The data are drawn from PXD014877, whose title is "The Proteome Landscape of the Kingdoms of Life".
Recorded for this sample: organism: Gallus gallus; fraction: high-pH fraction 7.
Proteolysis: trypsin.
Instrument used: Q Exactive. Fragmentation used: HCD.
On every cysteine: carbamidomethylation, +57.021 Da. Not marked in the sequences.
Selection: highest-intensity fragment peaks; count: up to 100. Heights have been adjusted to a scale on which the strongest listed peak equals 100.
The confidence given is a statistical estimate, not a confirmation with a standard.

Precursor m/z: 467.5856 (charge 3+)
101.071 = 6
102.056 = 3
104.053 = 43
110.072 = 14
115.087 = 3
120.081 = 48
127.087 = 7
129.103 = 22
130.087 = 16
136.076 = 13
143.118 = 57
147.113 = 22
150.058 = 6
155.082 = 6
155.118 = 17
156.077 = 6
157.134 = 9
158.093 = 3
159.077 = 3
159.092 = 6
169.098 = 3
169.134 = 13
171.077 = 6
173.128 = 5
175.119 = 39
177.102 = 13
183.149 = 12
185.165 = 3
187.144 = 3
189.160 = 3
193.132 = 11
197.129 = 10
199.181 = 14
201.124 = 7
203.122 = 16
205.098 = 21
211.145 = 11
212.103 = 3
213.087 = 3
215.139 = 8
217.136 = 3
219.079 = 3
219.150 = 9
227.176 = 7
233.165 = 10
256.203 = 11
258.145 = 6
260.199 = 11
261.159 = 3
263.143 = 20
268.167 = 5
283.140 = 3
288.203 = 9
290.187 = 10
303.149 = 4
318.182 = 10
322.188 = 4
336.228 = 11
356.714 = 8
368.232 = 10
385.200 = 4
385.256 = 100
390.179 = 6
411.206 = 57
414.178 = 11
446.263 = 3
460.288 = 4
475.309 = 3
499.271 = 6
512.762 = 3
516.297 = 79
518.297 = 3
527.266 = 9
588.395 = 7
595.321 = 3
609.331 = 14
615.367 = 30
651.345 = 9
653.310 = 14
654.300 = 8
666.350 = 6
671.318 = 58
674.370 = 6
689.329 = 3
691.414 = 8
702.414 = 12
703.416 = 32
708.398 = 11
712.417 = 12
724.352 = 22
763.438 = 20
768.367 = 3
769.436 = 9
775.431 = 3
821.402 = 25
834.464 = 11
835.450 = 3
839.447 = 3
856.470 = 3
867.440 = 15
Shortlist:
  MATQLSGPVMPIR (almost certain)
Chemical formula: C60H105N17O17S2
Theoretical neutral mass: 1399.7316 Da
Explained intensity: 36%
Backbone bonds with an ion: 8 of 12
Source protein: Large ribosomal subunit protein eL13 (RPL13, P41125)
Residues: 146-158
Protein's organism: Gallus gallus
Precursor neutral mass: 1399.735 Da
Order not fixed by the main ion series: M1-L5
Peak identities:
ion	m/z
y(3)	385.256
y(4)	516.297
b(7)-H2O	671.318
imm M	104.053
y(1)	175.119
y(5)	615.367
b(9)-H2O	867.440
y(6)	712.417
y(3) 2+	193.132
b(4)-H2O	414.178
y(3)-NH3	368.232
y(2)	288.203
b(5)-H2O	527.266
y(7)	769.436
y(6) 2+	356.714
internal LSG	258.145
imm Q	101.071
y(4)-NH3	499.271
y(8)	856.470
y(8)-NH3	839.447
b(7)	689.329
b(8)-H2O	768.367
y(1)-NH3	158.093